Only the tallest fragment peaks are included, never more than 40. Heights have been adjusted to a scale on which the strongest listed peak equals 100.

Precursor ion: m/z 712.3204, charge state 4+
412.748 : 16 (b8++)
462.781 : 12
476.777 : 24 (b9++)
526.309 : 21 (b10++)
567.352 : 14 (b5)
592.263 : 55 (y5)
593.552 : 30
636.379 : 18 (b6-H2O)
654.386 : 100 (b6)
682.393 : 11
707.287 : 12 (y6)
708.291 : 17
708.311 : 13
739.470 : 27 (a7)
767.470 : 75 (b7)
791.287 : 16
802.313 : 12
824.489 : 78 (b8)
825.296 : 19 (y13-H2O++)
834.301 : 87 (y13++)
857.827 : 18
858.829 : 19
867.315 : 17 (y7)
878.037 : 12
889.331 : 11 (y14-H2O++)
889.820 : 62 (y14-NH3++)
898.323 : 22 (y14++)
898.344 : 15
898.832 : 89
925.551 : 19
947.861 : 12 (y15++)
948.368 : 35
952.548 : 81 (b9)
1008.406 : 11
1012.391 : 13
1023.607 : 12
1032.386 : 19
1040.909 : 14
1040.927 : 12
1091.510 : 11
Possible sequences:
1) IRPISSIGQVQSYM[+15.9949]EHHC[+57.0215]N[+0.9840]NSTDR, probability 0.90
Modifications: oxidation on M14, carbamidomethylation on C18 and deamidation on N19
Mass error: -12.2 ppm
Cleavages seen: 10 of 23
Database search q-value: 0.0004
Observed mass: 2845.252 Da
Order not fixed by the main ion series: I1-S5, S12-H17, N20-R24

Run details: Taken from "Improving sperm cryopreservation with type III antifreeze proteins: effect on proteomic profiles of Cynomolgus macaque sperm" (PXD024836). Conditions of this sample: organism: Macaca fascicularis; material: sperm. Protein cleavage by trypsin. The peptides were measured on timsTOF Pro.